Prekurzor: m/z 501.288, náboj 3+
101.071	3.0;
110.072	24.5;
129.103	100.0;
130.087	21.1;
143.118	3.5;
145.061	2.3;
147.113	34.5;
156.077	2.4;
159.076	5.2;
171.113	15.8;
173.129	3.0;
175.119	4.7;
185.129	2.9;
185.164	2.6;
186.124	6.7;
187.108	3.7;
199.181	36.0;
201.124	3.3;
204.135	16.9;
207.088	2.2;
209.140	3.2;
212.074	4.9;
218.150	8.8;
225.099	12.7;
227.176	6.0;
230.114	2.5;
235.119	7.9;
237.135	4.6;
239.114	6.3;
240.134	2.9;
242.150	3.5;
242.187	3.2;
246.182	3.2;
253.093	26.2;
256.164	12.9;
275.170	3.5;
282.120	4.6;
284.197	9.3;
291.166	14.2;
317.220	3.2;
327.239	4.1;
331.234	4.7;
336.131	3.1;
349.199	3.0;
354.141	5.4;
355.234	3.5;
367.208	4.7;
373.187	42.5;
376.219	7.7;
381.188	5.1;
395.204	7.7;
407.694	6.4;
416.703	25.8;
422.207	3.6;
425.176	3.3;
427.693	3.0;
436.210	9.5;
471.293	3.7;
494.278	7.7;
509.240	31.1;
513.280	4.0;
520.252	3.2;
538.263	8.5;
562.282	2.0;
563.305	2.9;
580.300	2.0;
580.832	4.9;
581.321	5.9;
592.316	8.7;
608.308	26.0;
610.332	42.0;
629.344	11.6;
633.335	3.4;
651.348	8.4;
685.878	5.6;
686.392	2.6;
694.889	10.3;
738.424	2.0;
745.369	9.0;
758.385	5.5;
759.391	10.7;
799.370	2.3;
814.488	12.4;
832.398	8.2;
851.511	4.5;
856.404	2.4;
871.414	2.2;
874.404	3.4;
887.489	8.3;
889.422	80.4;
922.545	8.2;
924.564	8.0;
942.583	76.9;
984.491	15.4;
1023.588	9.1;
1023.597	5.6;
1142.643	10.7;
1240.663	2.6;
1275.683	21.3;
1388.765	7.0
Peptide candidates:
#1 LINIGFGNIISANR [tentative]
Measured neutral mass: 1500.842 Da
Ions assigned: 175.119 = y1, 199.181 = a2, 227.176 = b2, 581.321 = y11(2+), 629.344 = y12-H2O(2+), 685.878 = y13-H2O(2+), 694.889 = y13(2+), 1275.683 = y12, 1388.765 = y13

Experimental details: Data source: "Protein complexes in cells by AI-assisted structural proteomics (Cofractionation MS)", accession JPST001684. The material is from Bacillus subtilis subsp. subtilis str. 168. Enzyme: trypsin. These spectra were measured on Q Exactive.